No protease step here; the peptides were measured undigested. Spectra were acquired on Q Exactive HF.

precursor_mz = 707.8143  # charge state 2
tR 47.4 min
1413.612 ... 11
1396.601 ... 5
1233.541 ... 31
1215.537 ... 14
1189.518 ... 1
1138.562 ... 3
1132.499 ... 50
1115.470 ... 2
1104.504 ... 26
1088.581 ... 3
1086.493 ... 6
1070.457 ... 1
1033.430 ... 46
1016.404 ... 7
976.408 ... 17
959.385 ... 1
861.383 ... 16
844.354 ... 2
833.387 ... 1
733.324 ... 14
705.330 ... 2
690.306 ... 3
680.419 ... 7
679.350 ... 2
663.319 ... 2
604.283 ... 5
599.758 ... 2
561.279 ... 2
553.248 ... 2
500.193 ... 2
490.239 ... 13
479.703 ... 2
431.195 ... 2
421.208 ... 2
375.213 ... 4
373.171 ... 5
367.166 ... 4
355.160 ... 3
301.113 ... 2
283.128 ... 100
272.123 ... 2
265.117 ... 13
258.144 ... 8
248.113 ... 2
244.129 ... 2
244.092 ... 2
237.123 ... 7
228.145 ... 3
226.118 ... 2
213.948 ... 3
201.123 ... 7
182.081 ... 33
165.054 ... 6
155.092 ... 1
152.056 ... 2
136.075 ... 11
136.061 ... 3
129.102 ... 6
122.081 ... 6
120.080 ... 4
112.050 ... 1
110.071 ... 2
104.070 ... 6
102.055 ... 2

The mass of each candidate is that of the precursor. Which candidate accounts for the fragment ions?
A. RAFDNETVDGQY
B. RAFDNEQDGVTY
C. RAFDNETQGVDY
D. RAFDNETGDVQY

It is B, RAFDNEQDGVTY.

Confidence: 0.99
Assignments: y1 at 182.081; y2 at 283.128; b2 at 228.145; b3 at 375.213; b4 at 490.239; b5 at 604.283; b6 at 733.324; b6 2+ at 367.166; b7 at 861.383; b7 2+ at 431.195; b8 at 976.408; b9 at 1033.430; b10 at 1132.499; b11 at 1233.541; y2-H2O at 265.117; y4-H2O at 421.208; b7-NH3 at 844.354; b8-NH3 at 959.385; b8-H2O 2+ at 479.703; b9-NH3 at 1016.404; b10-NH3 at 1115.470; b11-H2O at 1215.537; a6 at 705.330; a7 at 833.387; a10 at 1104.504; internal VT at 201.123; internal NE at 244.092; internal GVT at 258.144; internal DGV at 272.123; internal QDG at 301.113; internal DGVT at 373.171; immonium E at 102.055; immonium F at 120.080; immonium Y at 136.075